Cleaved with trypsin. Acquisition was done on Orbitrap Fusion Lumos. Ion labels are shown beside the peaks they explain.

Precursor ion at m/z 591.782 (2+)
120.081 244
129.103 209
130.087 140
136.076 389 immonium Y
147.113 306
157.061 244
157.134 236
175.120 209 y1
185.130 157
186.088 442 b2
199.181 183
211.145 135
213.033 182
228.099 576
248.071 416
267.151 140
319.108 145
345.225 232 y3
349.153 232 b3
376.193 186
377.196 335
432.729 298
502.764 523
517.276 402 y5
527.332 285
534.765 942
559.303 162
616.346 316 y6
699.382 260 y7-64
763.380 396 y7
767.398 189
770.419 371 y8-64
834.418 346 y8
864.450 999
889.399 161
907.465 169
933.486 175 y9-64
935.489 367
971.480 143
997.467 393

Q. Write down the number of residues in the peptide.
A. Residue count: 11.

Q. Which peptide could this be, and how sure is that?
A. ANYAM[Oxidation]VGDAVR
Confidence: firm

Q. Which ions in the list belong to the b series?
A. b2 and b3.

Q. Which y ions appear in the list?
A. y1, y3, y5, y6, y7 and y8.

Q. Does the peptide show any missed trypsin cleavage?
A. The peptide contains none.